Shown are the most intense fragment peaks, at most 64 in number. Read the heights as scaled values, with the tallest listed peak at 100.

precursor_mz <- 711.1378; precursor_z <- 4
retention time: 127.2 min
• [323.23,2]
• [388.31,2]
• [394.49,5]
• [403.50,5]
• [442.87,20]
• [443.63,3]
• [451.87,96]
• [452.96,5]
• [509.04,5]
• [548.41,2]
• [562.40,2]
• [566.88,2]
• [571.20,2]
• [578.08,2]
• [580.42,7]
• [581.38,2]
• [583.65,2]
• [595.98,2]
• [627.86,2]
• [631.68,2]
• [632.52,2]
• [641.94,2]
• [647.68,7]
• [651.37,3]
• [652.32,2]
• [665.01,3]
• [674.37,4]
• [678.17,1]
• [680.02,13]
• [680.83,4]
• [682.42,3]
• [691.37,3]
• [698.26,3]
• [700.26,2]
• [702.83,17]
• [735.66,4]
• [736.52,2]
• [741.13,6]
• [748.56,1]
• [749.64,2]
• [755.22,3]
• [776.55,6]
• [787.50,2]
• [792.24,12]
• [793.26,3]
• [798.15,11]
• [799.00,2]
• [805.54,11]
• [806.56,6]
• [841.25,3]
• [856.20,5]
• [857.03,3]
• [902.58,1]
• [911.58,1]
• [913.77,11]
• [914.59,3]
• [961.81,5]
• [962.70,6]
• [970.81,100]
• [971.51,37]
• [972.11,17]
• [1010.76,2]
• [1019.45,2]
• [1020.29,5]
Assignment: [+304.2071]-LSQLEEHLSQLQDNPPQEK[+304.2071]
How sure: near certain
Other possibilities: none
Modified residues: a TMTpro tag on the N-terminus and a TMTpro tag on K19; Monoisotopic mass: 2840.5165 Da; Precursor error: +2.0 ppm; Share of listed intensity explained: 50%; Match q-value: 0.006; Source protein: Nuclear mitotic apparatus protein 1 (NUMA1, Q14980); Observed mass: 2840.522 Da; Order taken from the database: L1-L11, P16-Q17, E18-K19
What each peak is:
580.42,y2
805.54,y4
451.87,y5²⁺
792.24,b11²⁺
856.20,b12²⁺
913.77,b13²⁺
970.81,b14²⁺
691.37,y3-NH3
581.38,y2 M+1
806.56,y4 M+1

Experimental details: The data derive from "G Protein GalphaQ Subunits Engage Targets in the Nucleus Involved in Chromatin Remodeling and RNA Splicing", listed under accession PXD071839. Sample: Homo sapiens. Experimental condition: strain: HEK293A; material: cells; extract: streptavidin pulldown of biotinylated proteins; multiplexed conditions: Galphaq(Q209L)-TurboID, Galphaq(wild type)-TurboID, TurboID-CaaX control. Enzyme: trypsin. Acquired on Orbitrap Fusion with CID. Fragment tolerance: 0.5 m/z.